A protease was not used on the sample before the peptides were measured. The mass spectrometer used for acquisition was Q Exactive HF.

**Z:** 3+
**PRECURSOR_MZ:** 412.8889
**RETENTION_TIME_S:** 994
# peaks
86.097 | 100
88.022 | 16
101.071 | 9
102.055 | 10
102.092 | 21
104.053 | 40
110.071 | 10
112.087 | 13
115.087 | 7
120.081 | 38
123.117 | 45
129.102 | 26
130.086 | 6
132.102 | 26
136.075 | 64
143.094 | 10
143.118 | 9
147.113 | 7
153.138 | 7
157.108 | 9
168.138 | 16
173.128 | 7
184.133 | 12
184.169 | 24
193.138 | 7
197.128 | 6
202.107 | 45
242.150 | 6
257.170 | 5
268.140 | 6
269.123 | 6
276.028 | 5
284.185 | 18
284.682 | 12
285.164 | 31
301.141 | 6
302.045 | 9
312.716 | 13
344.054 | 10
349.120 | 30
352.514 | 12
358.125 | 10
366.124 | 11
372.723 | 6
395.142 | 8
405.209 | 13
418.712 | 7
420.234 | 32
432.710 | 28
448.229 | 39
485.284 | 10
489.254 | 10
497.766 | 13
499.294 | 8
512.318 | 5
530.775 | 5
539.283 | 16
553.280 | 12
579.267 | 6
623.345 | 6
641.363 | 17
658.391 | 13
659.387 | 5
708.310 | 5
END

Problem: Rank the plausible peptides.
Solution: RQYMERLQL
Conf.: 0.99

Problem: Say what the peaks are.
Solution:
* 132.102 = y1
* 658.391 = y5
* 285.164 = b2
* 448.229 = b3
* 579.267 = b4
* 708.310 = b5
* 432.710 = b6++
* 489.254 = b7++
* 553.280 = b8++
* 242.150 = y2-H2O
* 512.318 = y4-NH3
* 641.363 = y5-NH3
* 268.140 = b2-NH3
* 257.170 = a2
* 420.234 = a3
* 86.097 = immonium L/I
* 101.071 = immonium Q
* 102.055 = immonium E
* 104.053 = immonium M
* 112.087 = immonium R-NH3
* 136.075 = immonium Y
* 659.387 = y5 iso1

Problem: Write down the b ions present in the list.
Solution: b2, b3, b4, b5, b6, b7 and b8.

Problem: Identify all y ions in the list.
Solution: y1 and y5.

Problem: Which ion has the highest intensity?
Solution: The identity of the m/z 86.097 peak is immonium L/I: the immonium ion of leucine or isoleucine.

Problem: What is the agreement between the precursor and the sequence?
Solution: Calculated m/z 412.8888 implies an error of +0.3 ppm.